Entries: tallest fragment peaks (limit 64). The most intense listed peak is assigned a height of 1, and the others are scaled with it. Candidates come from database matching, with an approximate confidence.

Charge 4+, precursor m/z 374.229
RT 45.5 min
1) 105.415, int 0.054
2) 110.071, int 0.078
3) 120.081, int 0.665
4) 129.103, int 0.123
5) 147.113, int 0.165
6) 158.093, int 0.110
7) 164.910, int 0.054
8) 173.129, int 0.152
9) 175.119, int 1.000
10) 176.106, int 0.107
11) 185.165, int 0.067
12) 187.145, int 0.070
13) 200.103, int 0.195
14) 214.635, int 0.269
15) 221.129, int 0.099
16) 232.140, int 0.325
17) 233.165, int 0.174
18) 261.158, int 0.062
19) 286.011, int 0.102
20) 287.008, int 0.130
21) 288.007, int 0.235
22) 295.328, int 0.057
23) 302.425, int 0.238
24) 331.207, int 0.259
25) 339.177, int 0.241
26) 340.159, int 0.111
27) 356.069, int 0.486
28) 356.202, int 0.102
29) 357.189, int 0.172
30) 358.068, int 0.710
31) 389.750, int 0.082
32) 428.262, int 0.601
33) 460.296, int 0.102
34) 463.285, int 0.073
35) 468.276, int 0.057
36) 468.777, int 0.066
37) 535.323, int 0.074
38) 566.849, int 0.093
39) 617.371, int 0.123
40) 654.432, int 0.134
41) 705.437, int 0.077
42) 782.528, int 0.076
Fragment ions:
  110.071 H immonium
  120.081 F immonium
  158.093 y1-NH3
  175.119 y1
  214.635 y4++
  232.140 y2
  233.165 a2
  261.158 b2
  331.207 y3
  428.262 y4
  460.296 y8++
  468.276 b8-H2O++
  468.777 b8-NH3++
  566.849 y10++
  617.371 y11++
  654.432 y6
  782.528 y7
Top hit: IFTVNHKLLPVGR (0.99)
PTMs: none; Molecular formula: C70H116N20O16; Calculated monoisotopic mass: 1492.8878 Da; Bonds covered: 9 of 12; Organism: Homo sapiens; Measured neutral mass: 1492.887 Da; Stretches of unproven order: I1-F2, V4-N5

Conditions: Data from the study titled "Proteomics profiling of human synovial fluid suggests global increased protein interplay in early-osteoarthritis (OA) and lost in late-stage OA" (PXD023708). The specimen is from Homo sapiens. Experimental condition: material: synovial fluid; clinical group: knee osteoarthritis. The sample was digested using trypsin. The mass spectrometer used was Q Exactive HF-X, with HCD as the fragmentation method.